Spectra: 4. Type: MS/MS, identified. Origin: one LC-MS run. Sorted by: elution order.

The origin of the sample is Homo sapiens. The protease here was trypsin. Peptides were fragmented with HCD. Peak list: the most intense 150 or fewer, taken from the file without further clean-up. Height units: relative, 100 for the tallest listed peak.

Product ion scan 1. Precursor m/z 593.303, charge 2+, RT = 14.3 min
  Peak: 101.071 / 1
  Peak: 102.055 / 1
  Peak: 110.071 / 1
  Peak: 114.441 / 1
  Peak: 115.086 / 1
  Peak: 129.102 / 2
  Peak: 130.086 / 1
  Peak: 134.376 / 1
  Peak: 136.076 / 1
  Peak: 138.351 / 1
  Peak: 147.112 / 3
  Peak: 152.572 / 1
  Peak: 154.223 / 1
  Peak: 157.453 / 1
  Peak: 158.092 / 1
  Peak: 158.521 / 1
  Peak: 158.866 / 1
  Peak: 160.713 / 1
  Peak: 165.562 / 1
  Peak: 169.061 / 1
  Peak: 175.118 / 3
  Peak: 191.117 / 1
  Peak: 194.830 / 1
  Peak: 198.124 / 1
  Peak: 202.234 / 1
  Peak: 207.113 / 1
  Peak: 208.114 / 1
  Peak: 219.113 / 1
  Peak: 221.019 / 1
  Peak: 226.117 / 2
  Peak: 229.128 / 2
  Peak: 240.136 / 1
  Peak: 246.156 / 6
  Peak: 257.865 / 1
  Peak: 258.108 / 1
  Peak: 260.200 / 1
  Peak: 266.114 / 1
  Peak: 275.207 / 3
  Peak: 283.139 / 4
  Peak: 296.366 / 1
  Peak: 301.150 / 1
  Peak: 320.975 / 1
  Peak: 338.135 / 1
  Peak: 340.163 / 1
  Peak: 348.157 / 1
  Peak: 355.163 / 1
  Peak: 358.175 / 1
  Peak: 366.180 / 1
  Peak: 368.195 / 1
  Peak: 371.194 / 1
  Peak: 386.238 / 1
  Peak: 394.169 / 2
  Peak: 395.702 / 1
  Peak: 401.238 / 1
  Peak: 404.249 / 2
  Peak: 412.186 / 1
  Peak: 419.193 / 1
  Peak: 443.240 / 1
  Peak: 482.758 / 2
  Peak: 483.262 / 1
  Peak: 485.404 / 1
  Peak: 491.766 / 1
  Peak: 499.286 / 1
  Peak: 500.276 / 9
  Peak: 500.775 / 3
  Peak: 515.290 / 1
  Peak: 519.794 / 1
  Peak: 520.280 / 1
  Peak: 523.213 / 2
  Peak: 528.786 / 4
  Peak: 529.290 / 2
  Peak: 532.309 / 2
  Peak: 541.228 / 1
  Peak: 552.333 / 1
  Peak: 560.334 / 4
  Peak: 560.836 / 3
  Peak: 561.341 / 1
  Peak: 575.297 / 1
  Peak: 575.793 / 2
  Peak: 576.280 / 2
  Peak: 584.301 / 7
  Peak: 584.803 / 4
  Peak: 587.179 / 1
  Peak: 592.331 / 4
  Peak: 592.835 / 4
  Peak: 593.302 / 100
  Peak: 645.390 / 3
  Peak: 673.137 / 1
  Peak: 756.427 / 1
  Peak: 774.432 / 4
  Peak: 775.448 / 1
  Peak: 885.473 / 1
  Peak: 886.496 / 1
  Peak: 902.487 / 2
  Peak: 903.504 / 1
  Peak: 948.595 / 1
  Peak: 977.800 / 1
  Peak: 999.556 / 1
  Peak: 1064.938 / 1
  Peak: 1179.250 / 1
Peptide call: EGPQELQEKK
How sure: 99%
Other contenders: none found
Ion assignments:
147.112  y(1)
275.207  y(2)
404.249  y(3)
532.309  y(4)
645.390  y(5)
774.432  y(6)
902.487  y(7)
500.276  y(8)^2
528.786  y(9)^2
412.186  b(4)
541.228  b(5)
129.102  y(1)-18
130.086  y(1)-17
386.238  y(3)-18
756.427  y(6)-18
885.473  y(7)-17
443.240  y(7)-17^2
491.766  y(8)-17^2
169.061  b(2)-18
266.114  b(3)-18
394.169  b(4)-18
523.213  b(5)-18
102.055  a(1)
584.301  precursor-18^2
198.124  PQ-28 internal
226.117  PQ internal
258.108  QE internal
283.139  GPQ internal
355.163  PQE internal
371.194  QEL internal
499.286  LQEK internal
101.071  imm. Q
500.775  y(8)^2 isotope
529.290  y(9)^2 isotope
584.803  precursor-18^2 isotope

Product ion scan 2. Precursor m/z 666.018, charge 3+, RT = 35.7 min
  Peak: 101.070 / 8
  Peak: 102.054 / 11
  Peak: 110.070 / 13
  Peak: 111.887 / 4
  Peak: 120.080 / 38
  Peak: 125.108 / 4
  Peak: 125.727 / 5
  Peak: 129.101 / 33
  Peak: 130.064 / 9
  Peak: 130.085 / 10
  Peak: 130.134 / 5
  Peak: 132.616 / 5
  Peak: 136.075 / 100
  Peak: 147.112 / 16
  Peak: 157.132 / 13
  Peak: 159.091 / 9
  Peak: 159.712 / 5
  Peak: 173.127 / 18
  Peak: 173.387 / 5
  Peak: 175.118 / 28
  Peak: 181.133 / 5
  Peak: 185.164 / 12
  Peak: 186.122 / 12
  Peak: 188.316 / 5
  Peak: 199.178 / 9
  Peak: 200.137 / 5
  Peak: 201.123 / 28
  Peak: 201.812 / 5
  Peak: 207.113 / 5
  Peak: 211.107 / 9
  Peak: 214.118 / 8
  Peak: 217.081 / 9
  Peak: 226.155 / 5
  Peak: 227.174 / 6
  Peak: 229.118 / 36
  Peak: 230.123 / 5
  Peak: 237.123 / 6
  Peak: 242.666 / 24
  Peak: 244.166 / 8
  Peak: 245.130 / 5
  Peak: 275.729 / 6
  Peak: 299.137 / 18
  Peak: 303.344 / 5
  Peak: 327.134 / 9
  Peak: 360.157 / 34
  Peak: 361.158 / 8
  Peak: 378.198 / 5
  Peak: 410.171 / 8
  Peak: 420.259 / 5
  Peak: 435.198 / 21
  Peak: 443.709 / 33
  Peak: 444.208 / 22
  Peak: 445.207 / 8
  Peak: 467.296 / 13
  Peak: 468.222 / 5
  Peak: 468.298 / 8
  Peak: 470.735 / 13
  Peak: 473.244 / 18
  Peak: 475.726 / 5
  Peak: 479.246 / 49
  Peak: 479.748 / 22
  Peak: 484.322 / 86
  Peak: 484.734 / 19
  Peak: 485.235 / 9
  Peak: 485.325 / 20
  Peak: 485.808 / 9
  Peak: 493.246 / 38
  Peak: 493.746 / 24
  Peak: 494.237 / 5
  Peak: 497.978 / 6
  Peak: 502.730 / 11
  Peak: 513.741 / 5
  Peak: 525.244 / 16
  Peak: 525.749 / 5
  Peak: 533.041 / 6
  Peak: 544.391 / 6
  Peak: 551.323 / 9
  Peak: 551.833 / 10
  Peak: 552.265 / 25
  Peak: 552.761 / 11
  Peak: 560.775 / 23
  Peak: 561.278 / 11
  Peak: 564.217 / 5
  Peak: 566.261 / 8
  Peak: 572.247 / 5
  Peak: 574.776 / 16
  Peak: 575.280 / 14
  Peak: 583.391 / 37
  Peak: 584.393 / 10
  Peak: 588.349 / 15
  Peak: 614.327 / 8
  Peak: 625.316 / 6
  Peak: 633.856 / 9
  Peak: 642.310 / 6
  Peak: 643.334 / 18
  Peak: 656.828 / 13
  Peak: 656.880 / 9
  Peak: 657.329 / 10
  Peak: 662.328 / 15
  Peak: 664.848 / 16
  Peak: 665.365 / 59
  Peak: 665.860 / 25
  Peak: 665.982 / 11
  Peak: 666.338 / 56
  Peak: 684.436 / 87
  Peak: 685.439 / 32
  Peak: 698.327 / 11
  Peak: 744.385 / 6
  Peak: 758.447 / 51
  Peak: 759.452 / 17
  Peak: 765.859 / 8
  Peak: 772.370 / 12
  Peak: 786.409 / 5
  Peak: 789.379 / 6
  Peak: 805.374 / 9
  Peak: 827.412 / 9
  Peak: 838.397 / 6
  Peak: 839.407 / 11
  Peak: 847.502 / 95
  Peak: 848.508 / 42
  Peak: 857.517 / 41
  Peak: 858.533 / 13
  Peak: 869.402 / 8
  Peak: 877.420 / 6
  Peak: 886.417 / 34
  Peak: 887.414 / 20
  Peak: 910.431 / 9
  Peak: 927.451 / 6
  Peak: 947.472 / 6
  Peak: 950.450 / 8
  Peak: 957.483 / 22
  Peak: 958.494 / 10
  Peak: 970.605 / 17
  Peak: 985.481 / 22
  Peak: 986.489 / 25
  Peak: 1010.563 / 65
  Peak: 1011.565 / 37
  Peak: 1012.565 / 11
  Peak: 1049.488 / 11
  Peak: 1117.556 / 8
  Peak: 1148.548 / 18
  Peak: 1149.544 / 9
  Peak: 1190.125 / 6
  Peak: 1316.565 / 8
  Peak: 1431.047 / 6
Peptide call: KRGWDENVYYTVPLVR at M+1
How sure: 90%
Other contenders: none found
Ion assignments:
175.118  y(1)
484.322  y(4)
242.666  y(4)^2
583.391  y(5)
684.436  y(6)
847.502  y(7)
1010.563  y(8)
827.412  y(13)^2
643.334  b(5)
772.370  b(6)
886.417  b(7)
443.709  b(7)^2
985.481  b(8)
493.246  b(8)^2
1148.548  b(9)
574.776  b(9)^2
467.296  y(4)-17
625.316  b(5)-18
869.402  b(7)-17
435.198  b(7)-17^2
484.734  b(8)-17^2
566.261  b(9)-17^2
698.327  b(11)-17^2
957.483  a(8)
173.127  TV-28 internal
186.122  NV-28 internal
201.123  TV internal
214.118  NV internal
299.137  YY-28 internal
327.134  YY internal
102.054  imm. E
136.075  imm. Y
159.091  imm. W
444.208  b(7)^2 isotope
468.298  y(4)-17 isotope
485.235  b(8)-17^2 isotope
485.325  y(4) isotope
493.746  b(8)^2 isotope
575.280  b(9)^2 isotope
584.393  y(5) isotope
685.439  y(6) isotope
848.508  y(7) isotope
887.414  b(7) isotope
958.494  a(8) isotope
986.489  b(8) isotope
1011.565  y(8) isotope
1012.565  y(8) 2nd isotope
1149.544  b(9) isotope

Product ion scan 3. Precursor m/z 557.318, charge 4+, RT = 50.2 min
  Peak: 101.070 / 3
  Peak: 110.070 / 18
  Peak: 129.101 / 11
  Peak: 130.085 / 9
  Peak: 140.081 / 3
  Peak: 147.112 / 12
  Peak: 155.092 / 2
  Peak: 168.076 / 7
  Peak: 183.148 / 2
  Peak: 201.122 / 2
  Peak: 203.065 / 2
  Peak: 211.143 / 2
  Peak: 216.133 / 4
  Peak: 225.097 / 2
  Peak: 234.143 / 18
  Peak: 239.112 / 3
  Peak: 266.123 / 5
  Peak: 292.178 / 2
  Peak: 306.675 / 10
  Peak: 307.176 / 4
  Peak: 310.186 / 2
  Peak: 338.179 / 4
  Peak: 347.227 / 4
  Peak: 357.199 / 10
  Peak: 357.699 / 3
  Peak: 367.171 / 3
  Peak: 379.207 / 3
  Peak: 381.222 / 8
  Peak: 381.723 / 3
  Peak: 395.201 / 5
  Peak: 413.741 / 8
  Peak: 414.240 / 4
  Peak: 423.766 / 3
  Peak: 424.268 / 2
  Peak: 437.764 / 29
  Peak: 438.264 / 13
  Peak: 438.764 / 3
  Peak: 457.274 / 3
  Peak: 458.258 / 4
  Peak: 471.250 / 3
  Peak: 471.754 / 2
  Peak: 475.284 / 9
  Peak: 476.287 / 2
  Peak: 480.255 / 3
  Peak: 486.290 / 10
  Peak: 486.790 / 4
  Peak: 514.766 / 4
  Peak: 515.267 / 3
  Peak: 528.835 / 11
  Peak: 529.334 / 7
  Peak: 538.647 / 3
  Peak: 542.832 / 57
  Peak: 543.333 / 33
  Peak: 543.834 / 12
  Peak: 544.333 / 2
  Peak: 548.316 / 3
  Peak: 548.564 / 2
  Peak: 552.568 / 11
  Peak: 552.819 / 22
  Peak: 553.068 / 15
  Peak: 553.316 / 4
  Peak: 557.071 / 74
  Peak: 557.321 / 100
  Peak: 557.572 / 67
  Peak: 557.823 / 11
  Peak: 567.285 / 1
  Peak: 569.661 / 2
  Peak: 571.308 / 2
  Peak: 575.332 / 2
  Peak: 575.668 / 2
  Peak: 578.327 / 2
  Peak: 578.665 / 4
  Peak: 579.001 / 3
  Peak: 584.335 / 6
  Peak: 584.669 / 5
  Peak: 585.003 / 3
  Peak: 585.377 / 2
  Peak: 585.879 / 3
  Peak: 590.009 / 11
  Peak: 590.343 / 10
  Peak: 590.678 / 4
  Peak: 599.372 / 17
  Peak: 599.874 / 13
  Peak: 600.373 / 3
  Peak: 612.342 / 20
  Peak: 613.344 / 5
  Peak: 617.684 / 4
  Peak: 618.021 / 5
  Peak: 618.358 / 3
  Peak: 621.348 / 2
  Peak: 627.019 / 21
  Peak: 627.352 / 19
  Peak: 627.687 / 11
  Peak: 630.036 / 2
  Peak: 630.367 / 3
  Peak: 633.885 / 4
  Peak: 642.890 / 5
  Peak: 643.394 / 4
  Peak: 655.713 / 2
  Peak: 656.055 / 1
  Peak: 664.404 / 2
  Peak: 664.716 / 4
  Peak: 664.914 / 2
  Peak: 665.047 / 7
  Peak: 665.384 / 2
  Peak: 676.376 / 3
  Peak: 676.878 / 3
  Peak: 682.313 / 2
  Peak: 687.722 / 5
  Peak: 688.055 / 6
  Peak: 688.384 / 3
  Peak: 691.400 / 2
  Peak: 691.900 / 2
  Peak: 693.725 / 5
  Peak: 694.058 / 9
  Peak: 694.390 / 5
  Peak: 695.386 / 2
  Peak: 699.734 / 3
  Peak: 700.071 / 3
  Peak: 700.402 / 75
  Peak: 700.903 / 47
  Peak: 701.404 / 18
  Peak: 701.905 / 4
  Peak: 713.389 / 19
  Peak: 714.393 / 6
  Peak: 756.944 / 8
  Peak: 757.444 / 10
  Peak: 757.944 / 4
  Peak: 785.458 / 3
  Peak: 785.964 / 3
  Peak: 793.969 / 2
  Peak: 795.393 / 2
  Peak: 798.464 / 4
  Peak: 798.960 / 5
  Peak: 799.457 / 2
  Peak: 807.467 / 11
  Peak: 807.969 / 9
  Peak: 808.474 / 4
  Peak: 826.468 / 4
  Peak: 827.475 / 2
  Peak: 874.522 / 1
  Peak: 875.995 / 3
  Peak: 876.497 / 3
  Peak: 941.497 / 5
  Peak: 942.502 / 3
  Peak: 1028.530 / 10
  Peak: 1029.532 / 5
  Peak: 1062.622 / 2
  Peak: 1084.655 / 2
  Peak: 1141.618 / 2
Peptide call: (-17.03)-QGGLGPIRIPLLSDLTHQISK
How sure: 99%
Other contenders: none found
Ion assignments:
147.112  y(1)
234.143  y(2)
347.227  y(3)
475.284  y(4)
612.342  y(5)
306.675  y(5)^2
713.389  y(6)
357.199  y(6)^2
826.468  y(7)
413.741  y(7)^2
941.497  y(8)
471.250  y(8)^2
1028.530  y(9)
514.766  y(9)^2
1141.618  y(10)
571.308  y(10)^2
676.376  y(12)^2
630.036  y(17)^3
757.444  b(15)^2
876.497  b(17)^2
665.047  b(19)^3
694.058  b(20)^3
129.101  y(1)-18
130.085  y(1)-17
216.133  y(2)-18
457.274  y(4)-18
458.258  y(4)-17
798.960  b(16)-18^2
552.819  precursor-18^4
553.068  precursor-17^4
557.321  precursor^4
367.171  THQ internal
379.207  HQI internal
424.268  GPIR internal
480.255  LTHQ internal
101.070  imm. Q
110.070  imm. H
307.176  y(5)^2 isotope
357.699  y(6)^2 isotope
414.240  y(7)^2 isotope
471.754  y(8)^2 isotope
476.287  y(4) isotope
515.267  y(9)^2 isotope
553.316  precursor-17^4 isotope
557.572  precursor^4 isotope
557.823  precursor^4 2nd isotope
613.344  y(5) isotope
630.367  y(17)^3 isotope
665.384  b(19)^3 isotope
676.878  y(12)^2 isotope
694.390  b(20)^3 isotope
714.393  y(6) isotope
757.944  b(15)^2 isotope
799.457  b(16)-18^2 isotope
827.475  y(7) isotope
942.502  y(8) isotope
1029.532  y(9) isotope

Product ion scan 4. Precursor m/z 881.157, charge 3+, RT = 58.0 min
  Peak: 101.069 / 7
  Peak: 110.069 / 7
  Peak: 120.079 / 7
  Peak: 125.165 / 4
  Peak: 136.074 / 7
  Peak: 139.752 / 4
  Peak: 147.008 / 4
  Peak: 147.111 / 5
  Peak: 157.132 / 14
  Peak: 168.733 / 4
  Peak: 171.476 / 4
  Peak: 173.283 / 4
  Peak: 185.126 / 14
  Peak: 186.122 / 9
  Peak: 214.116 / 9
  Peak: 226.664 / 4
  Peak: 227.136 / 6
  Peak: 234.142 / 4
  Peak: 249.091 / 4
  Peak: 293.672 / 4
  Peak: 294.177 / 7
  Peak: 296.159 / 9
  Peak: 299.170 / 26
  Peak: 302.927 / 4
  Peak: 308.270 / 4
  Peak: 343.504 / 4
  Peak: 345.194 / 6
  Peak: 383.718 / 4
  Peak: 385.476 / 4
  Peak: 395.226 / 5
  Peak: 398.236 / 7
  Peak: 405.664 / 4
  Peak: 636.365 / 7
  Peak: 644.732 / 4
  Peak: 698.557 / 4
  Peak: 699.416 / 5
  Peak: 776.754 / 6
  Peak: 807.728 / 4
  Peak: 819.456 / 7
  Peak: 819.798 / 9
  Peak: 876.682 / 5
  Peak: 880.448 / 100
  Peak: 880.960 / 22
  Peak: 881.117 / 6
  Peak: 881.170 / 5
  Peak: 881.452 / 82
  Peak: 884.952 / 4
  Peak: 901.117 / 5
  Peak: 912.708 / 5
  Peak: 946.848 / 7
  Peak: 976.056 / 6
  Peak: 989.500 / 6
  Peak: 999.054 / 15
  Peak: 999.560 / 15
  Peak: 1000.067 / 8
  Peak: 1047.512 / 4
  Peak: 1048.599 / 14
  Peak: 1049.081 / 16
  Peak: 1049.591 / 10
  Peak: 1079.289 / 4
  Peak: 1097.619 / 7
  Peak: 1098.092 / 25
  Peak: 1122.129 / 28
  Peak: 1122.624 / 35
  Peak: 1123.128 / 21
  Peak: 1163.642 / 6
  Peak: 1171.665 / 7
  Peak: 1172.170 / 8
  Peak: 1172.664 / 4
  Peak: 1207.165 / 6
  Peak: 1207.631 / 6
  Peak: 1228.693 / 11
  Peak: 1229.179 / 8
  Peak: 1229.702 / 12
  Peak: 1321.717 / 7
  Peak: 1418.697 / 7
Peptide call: AINVFVSANRLIHQTNLILQTFK at M+1
How sure: 90%
Other contenders: none found
Ion assignments:
147.111  y(1)
294.177  y(2)
395.226  y(3)
636.365  y(5)
999.054  y(17)^2
1048.599  y(18)^2
1122.129  y(19)^2
1171.665  y(20)^2
1228.693  y(21)^2
819.456  y(21)^3
185.126  b(2)
299.170  b(3)
398.236  b(4)
157.132  a(2)
101.069  imm. Q
110.069  imm. H
120.079  imm. F
999.560  y(17)^2 isotope
1000.067  y(17)^2 2nd isotope
1122.624  y(19)^2 isotope
1123.128  y(19)^2 2nd isotope
1172.170  y(20)^2 isotope
1172.664  y(20)^2 2nd isotope